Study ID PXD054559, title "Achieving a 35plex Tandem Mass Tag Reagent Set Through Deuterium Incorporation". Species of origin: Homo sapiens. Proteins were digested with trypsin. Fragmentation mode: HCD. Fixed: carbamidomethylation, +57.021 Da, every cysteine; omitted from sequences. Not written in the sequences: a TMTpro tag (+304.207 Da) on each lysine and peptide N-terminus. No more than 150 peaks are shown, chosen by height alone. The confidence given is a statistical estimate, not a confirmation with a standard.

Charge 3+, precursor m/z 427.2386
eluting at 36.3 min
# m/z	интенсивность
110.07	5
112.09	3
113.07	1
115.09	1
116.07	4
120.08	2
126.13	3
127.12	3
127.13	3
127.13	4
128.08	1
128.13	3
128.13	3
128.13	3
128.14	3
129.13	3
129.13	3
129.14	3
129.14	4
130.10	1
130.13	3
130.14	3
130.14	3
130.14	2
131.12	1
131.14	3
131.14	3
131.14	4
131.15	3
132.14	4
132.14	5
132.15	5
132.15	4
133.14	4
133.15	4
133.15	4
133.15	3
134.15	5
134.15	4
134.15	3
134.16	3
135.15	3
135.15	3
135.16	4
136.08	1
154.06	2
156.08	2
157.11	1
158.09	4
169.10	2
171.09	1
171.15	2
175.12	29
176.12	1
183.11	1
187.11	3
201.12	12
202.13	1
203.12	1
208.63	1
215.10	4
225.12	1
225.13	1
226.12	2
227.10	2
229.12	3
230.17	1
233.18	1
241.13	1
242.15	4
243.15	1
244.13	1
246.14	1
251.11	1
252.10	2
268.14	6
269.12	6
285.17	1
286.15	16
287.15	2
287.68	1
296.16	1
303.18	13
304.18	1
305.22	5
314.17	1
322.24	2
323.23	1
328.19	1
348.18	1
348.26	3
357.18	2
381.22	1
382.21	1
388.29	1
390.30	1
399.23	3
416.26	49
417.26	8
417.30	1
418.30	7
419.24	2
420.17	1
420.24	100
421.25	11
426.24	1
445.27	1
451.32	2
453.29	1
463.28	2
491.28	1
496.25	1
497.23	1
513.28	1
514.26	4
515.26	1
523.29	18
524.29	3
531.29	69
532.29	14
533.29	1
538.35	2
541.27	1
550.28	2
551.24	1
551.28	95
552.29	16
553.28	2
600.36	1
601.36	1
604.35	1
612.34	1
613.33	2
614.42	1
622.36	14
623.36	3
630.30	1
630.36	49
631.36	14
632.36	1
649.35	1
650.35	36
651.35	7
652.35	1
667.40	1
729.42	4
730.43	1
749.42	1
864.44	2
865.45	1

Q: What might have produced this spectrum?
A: DMVVDIQR, 0.99

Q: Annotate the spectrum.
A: b1 420.24, b2 551.28, y4 531.29, y3 416.26, y5 630.36, b3 650.35, y1 175.12, a2 523.29, y2-NH3 286.15, b2 isotope 552.29, y4 isotope 532.29, y5 isotope 631.36, a3 622.36, y2 303.18, DI-CO internal 201.12, b1 isotope 421.25, y3 isotope 417.26, b3 isotope 651.35, tag reporter 132.15, tag reporter 134.15, tag reporter 132.14, tag ion 305.22, tag reporter 133.14, VD internal 215.10, y4-NH3 514.26, y6 729.42, tag reporter 132.14, y1-NH3 158.09, tag reporter 133.15, tag reporter 134.15, tag reporter 132.15, tag reporter 133.15, tag reporter 131.14, tag reporter 129.14, tag reporter 135.16, IQ internal 242.15, tag reporter 127.13, tag reporter 130.13, tag reporter 130.14, tag reporter 128.13, tag reporter 131.14, VD-CO internal 187.11, tag reporter 135.15, tag reporter 126.13, y3-NH3 399.23, tag reporter 128.13, tag reporter 128.13, tag reporter 134.15, tag reporter 133.15, tag reporter 134.16, tag reporter 131.14, tag reporter 131.15, tag reporter 128.14, tag reporter 129.13, tag reporter 135.15, tag reporter 130.14, tag reporter 129.13, tag reporter 129.14, tag reporter 127.13, a2 isotope 524.29, DI internal 229.12, a3 isotope 623.36, Imm-R-NH3 112.09, tag reporter 127.12, tag reporter 130.14, b5 864.44, y5-NH3 613.33, y2-NH3 isotope 287.15, DIQ internal 357.18, y1 isotope 176.12, y6 isotope 730.43, y4-H2O 513.28, y1-H2O 157.11, y5-H2O 612.34, y3++ 208.63, y2-H2O 285.17, VDI internal 328.19, y2 isotope 304.18, y5 2nd isotope 632.36, y4-NH3 isotope 515.26, b3 2nd isotope 652.35, VVD internal 314.17, DI-CO internal isotope 202.13, b4 749.42, y4 2nd isotope 533.29

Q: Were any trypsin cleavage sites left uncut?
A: No.